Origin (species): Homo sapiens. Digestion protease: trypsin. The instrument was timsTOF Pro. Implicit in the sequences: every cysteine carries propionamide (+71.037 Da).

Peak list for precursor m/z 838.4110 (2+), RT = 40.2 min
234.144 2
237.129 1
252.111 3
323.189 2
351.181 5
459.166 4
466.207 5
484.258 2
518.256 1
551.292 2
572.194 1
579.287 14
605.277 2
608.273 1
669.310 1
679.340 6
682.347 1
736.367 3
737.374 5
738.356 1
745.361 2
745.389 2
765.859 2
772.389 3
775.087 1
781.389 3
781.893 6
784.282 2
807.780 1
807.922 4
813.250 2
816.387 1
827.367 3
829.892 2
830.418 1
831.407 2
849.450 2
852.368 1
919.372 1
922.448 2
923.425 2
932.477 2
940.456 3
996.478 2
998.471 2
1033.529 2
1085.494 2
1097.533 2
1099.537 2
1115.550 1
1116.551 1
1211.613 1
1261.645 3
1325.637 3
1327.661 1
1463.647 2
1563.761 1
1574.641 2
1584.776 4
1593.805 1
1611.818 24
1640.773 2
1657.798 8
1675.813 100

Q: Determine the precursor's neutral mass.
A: The calculation (m/z − 1.00728) × 2 returns 1674.807 Da.

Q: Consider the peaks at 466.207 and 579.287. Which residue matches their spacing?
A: The distance between the peaks is 113.080, which fits the residue mass of leucine or isoleucine (L/I), 113.084.

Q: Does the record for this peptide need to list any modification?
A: The answer is yes: oxidation on M8 and oxidation on M12.

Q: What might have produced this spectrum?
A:
- GGHVDLTM[+15.9949]LGAM[+15.9949]QVSK - confident, 99%

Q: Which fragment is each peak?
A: 1675.813 p | 579.287 b6 | 679.340 y6 | 351.181 b4 | 466.207 b5 | 252.111 b3 | 1261.645 y12-CH4SO | 736.367 y7 | 940.456 b9 | 781.389 y14^2 | 1325.637 y12 | 827.367 b8 | 772.389 y14-H2O^2 | 849.450 y8 | 1033.529 y10-CH4SO | 1097.533 y10 | 829.892 p-NH3^2 | 551.292 a6 | 996.478 y9 | 922.448 b9-H2O | 234.144 y2 | 608.273 b12^2

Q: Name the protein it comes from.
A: Succinyl-CoA:3-ketoacid coenzyme A transferase 1, mitochondrial (OXCT1, P55809), residues 391 to 406.

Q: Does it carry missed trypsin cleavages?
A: No missed cleavages.

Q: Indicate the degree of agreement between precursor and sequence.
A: Theoretical m/z 838.4107; mass error +0.3 ppm.